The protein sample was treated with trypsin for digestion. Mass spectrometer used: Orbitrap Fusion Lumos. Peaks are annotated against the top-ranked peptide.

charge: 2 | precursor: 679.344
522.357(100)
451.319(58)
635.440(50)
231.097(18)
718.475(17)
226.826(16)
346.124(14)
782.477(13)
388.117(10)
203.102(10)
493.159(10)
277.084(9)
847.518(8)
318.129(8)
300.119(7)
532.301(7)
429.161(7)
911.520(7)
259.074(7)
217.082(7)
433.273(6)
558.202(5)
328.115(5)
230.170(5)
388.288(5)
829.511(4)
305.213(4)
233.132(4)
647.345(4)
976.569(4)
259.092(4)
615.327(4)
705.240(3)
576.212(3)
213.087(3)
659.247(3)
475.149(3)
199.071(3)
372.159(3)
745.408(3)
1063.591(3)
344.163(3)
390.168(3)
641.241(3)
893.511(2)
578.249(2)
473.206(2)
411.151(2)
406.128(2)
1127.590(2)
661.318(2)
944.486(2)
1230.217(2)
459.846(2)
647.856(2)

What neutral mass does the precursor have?
Evaluating 2 × (m/z − 1.00728) gives 1356.673 Da.

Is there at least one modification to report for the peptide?
Yes, specifically oxidation on M6 and a TMTpro tag on K9.

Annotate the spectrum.
internal-ES-H2O at 199.071 | a2 at 203.102 | b2-H2O at 213.087 | internal-ES at 217.082 | b2 at 231.097 | internal-EM(+15.99)-H2O at 259.074 | internal-EE at 259.092 | internal-EM(+15.99) at 277.084 | b3-H2O at 300.119 | intact tag at 305.213 | b3 at 318.129 | internal-ESE-H2O at 328.115 | internal-ESE at 346.124 | internal-EM(+15.99)L-H2O at 372.159 | internal-EEM(+15.99)-H2O at 388.117 | internal-EM(+15.99)L at 390.168 | internal-EEM(+15.99) at 406.128 | b4-H2O at 429.161 | y1 at 451.319 | internal-SEEM(+15.99) at 493.159 | y2 at 522.357 | b5-H2O at 558.202 | b5 at 576.212 | y3 at 635.440 | parent-CH4SO 2+ at 647.345 | b6-CH4SO at 659.247 | b6-H2O at 705.240 | y4-CH4SO at 718.475 | y4 at 782.477 | y5-CH4SO at 847.518 | y5-H2O at 893.511 | y5 at 911.520 | y7-CH4SO at 1063.591 | y7 at 1127.590

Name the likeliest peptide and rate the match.
TESEEM(+15.99)LAK(+304.21) (99%)

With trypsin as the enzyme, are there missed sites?
It has none.

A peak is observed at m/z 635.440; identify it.
The signal at m/z 635.440 is annotated y3: the last 3 residues (LAK), charge 1+.

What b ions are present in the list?
b2, b3 and b5.

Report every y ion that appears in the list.
y1, y2, y3, y4, y5 and y7.